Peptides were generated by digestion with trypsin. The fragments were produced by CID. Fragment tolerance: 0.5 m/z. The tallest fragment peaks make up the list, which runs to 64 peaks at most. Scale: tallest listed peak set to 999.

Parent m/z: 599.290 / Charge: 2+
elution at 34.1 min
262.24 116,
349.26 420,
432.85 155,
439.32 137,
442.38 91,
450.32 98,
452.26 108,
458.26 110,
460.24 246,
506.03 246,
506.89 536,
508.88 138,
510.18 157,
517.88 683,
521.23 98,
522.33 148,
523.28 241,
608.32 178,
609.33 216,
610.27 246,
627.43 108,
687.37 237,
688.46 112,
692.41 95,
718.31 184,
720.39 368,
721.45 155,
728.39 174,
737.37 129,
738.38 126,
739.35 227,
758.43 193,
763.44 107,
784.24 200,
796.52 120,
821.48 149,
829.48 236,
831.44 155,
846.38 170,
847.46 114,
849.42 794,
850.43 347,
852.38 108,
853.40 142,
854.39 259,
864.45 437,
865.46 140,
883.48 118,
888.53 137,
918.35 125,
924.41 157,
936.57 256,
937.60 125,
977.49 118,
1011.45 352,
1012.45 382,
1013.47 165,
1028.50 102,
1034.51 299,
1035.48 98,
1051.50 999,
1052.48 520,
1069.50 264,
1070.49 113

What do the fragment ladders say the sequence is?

Neutral precursor mass: 1196.565 Da, from m/z 599.290 at charge 2+.

y ladder as read from the C-terminus, with water plus a proton (19.018) as the base:
y2 262.24: +243.22 = maybe D + K/Q, or E + N, or G + W, or R + S; order not shown
y3 349.26: +87.02 = S
y 763.44: +414.18 = a stretch that the mass alone does not identify
y 864.45: +101.01 = T
y 977.49: +113.04 = L/I
y 1034.51: +57.02 = G
MH+ minus the last y ion: 163.06 = Y

b series, N-terminal end first, starting from the mass of a proton (1.007):
b 720.39: +719.38 = a stretch that the mass alone does not identify
b 849.42: +129.03 = E
b 936.57: +87.15 = S
b 1051.50: +114.93 = D
Last b -> MH+ - H2O (whole peptide): 128.06 = K/Q

Across the two ladders, b 720.39 to the complement of y 763.44: 285.25 = maybe E + R, or V + W; order not shown

These steps get as far as YGLT(285.25 Da)ESD(K/Q), leaving the gaps open. L is written for L/I.

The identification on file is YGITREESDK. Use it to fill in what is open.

RE accounts for the 285.25 gap (calc. 285.144).
Calculated mass 1196.567 Da; observed 1196.565 Da.

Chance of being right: 0.99
Peak identities: 262.24 -> y2; 349.26 -> y3; 763.44 -> y6; 864.45 -> y7; 432.85 -> y7^2+; 977.49 -> y8; 1034.51 -> y9; 517.88 -> y9^2+; 720.39 -> b6; 849.42 -> b7; 936.57 -> b8; 1051.50 -> b9; 460.24 -> y4-H2O; 846.38 -> y7-H2O; 831.44 -> b7-H2O; 692.41 -> a6; 821.48 -> a7; 721.45 -> b6 iso1; 847.46 -> y7-H2O iso1; 850.43 -> b7 iso1; 865.46 -> y7 iso1; 937.60 -> b8 iso1; 1035.48 -> y9 iso1; 1052.48 -> b9 iso1